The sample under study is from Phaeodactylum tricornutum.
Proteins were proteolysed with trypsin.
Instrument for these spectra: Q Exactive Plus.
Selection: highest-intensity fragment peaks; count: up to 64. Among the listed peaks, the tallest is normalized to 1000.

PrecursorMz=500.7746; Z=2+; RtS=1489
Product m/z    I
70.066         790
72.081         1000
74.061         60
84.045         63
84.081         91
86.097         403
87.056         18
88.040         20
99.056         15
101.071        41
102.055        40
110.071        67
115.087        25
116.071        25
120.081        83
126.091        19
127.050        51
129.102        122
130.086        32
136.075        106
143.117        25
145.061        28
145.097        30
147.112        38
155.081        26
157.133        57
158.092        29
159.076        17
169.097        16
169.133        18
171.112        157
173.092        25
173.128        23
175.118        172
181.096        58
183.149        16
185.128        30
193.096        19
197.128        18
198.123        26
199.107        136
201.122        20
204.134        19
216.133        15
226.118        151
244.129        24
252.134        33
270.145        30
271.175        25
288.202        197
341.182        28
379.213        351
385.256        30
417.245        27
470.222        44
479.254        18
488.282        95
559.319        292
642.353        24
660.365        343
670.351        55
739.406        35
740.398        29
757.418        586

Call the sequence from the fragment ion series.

With m/z 500.7746 and charge 2+, the precursor has a neutral mass of 999.535 Da.

y ladder as read from the C-terminus, with water plus a proton (19.018) as the base:
y1 175.118: +156.100 = R
y2 288.202: +113.084 = L/I
y3 417.245: +129.043 = E
y4 488.282: +71.037 = A
y5 559.319: +71.037 = A
y6 660.365: +101.046 = T
y7 757.418: +97.053 = P
MH+ exceeds the last y ion by 243.12, corresponding to a mass that would fit D + K, or R + S

Stepping through the b ions from the N-terminus, beginning from a proton (1.007):
b2 145.061: +144.054 = a mass that would fit G + S
b3 244.129: +99.068 = V
b4 341.182: +97.053 = P

That gives [gap 144.054]VPTAAELR; these steps do not settle the rest. Read L as L or I.

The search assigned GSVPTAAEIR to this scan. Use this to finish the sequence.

GS weighs 144.053, for the gap of 144.054.
The peptide's calculated mass is 999.535 Da.

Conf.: very high
Ions assigned:
70.07  P immonium
72.08  V immonium
74.06  T immonium
84.05  E-H2O immonium
86.10  L/I immonium
102.06  E immonium
127.05  b2-H2O
145.06  b2
145.10  internal TA-CO
155.08  internal TA-H2O
158.09  y1-NH3
169.13  internal VP-CO
171.11  internal PT-CO
173.09  internal TA
175.12  y1
181.10  internal PT-H2O
197.13  internal VP
199.11  internal PT
216.13  a3
226.12  b3-H2O
244.13  b3
252.13  internal PTA-H2O
270.15  internal PTA
271.18  y2-NH3
288.20  y2
341.18  b4
379.21  y7²⁺
417.25  y3
470.22  internal PTAAE
488.28  y4
559.32  y5
642.35  y6-H2O
660.37  y6
739.41  y7-H2O
740.40  y7-NH3
757.42  y7